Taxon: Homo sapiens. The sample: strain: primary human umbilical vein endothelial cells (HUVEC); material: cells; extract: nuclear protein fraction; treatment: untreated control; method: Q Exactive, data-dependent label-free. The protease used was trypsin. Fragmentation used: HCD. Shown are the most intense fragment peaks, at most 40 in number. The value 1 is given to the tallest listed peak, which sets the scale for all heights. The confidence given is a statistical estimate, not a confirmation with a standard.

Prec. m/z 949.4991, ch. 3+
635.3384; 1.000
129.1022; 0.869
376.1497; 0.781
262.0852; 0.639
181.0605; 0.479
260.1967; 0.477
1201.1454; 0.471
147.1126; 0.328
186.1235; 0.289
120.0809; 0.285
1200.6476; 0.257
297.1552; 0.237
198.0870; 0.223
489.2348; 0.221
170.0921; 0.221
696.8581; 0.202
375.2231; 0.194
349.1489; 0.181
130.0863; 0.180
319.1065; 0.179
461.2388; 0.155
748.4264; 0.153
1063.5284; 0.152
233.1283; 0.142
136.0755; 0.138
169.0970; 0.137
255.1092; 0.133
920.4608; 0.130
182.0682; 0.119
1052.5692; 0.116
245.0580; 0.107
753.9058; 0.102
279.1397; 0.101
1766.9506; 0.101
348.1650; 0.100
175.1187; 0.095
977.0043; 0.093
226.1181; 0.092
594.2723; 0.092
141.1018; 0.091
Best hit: NM(ox)GKPAQPALSREELEALFLPYDLK
ID confidence: fairly confident
Elemental formula: C128H204N32O39S | Share of listed intensity explained: 77% | From protein: RNA cytidine acetyltransferase (NAT10, Q9H0A0) | Location: 799-823 | Organism: Homo sapiens | Measured neutral mass: 2845.475 Da
Annotation:
- imm F, 120.0809
- y1-H2O+, 129.1022
- y1-NH3+, 130.0863
- imm Y, 136.0755
- int(PA-CO), 141.1018
- y1+, 147.1126
- int(PA), 169.0970
- int(GK), 186.1235
- b2-CH4SO+, 198.0870
- int(QP), 226.1181
- b2-NH3+, 245.0580
- b3-CH4SO+, 255.1092
- y2+, 260.1967
- b2+, 262.0852
- int(PAQ), 297.1552
- b3+, 319.1065
- y3+, 375.2231
- int(PYD), 376.1497
- int(EALF), 461.2388
- int(LPYD), 489.2348
- y5+, 635.3384
- y6+, 748.4264
- y18++, 1052.5692
- y21++, 1200.6476
- y21++ iso1, 1201.1454